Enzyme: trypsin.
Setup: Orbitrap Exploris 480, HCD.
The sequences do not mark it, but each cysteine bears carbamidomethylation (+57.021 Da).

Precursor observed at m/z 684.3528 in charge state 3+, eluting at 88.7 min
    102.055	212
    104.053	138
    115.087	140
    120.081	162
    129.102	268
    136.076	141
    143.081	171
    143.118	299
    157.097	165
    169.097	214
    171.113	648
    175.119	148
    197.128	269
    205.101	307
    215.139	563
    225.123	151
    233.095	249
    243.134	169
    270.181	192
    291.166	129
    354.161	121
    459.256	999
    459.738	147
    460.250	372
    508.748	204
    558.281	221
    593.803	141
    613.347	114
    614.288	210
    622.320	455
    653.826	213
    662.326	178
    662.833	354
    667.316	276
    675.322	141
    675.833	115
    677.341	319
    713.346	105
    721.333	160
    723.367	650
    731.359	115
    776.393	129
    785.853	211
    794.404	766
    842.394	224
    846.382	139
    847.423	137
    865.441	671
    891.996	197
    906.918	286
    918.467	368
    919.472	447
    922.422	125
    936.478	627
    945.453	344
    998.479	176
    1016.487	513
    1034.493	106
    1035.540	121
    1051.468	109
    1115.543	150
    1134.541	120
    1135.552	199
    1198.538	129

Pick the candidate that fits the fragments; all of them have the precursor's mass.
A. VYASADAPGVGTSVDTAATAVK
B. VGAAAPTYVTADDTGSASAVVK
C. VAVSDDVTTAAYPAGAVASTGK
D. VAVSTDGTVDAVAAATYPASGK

Option D. Counting the matched b and y ions gives 0 for A, 2 for B, 2 for C and 13 for D.

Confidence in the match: 0.90
Peak identities: 291.166 is y3+, 459.256 is y5+, 622.320 is y6+, 723.367 is y7+, 794.404 is y8+, 865.441 is y9+, 936.478 is y10+, 1035.540 is y11+, 171.113 is b2+, 270.181 is b3+, 731.359 is b8+, 945.453 is b10+, 1016.487 is b11+, 129.102 is y1-H2O+, 776.393 is y8-H2O+, 847.423 is y9-H2O+, 918.467 is y10-H2O+, 459.738 is y10-H2O++, 713.346 is b8-H2O+, 998.479 is b11-H2O+, 143.118 is a2+, 115.087 is internal AA-CO, 143.081 is internal AA, 169.097 is internal PA, 136.076 is immonium Y